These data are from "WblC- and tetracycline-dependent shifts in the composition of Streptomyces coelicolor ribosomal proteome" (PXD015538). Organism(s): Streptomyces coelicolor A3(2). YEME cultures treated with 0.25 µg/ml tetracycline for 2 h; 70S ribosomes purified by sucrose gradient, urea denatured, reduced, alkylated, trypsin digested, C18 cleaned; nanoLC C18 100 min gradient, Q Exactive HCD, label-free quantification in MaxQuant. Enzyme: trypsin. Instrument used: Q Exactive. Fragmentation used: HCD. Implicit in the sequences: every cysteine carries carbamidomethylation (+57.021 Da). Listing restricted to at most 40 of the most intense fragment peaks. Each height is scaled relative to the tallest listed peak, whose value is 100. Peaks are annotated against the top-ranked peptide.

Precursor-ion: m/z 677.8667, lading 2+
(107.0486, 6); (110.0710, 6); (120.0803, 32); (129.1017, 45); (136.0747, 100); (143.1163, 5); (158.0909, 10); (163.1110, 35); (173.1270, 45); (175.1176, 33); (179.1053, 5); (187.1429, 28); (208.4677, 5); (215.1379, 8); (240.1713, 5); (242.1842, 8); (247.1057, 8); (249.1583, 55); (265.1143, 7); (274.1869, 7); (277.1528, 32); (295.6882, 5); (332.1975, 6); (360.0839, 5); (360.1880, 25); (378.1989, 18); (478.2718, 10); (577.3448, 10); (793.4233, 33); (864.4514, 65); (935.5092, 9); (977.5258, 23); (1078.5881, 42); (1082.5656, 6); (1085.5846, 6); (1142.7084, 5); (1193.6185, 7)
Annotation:
175.1176	y1
274.1869	y2
478.2718	y4
577.3448	y5
793.4233	y7
864.4514	y8
977.5258	y9
1078.5881	y10
277.1528	b2
378.1989	b3
158.0909	y1-NH3
360.1880	b3-H2O
249.1583	a2
187.1429	TL-CO internal
215.1379	TL internal
247.1057	YT-H2O internal
265.1143	YT internal
120.0803	immonium F
136.0747	immonium Y
Best hit: LYTLADTVGFVR (prob. 0.99)
Elemental formula: C63H99N15O18 | Calculated mass: 1353.7293 Da | Cleavages seen: 8 of 11 | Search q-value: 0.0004 | Organism: Streptomyces coelicolor | Neutral mass: 1353.719 Da | Order not shown by the fragments: L1-Y2, D6-T7, G9-F10